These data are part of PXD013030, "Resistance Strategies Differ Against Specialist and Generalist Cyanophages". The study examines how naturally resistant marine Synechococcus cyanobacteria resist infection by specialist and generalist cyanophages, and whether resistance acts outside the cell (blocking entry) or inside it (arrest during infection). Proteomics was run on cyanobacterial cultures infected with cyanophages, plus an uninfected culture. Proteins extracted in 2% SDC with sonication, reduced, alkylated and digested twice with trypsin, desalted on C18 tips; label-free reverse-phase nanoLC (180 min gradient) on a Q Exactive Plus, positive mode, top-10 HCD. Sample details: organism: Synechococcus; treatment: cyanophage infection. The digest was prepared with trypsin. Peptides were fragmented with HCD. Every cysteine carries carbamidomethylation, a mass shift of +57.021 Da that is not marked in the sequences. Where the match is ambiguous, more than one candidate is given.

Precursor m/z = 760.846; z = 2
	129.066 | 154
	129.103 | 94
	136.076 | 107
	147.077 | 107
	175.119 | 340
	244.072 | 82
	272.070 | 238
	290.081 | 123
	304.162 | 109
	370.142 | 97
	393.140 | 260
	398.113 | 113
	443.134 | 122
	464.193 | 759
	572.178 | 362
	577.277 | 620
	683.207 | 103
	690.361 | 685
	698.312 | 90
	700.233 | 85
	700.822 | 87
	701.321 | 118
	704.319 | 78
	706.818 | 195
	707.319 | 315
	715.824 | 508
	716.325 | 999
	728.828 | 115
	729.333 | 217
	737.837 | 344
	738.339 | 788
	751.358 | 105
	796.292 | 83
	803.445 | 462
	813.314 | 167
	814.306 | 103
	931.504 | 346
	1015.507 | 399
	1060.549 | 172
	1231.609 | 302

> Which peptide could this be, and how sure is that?
ECGNEQLLICER
How sure: 99%

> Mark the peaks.
y1	175.119
b2-H2O	272.070
b2	290.081
y2	304.162
b4-H2O	443.134
y3	464.193
b5-H2O	572.178
y4	577.277
y5	690.361
b6-H2O	700.233
y6	803.445
b7-H2O	813.314
b7-NH3	814.306
y7	931.504
y8	1060.549
y10	1231.609

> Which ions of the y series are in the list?
y1, y2, y3, y4, y5, y6, y7, y8 and y10.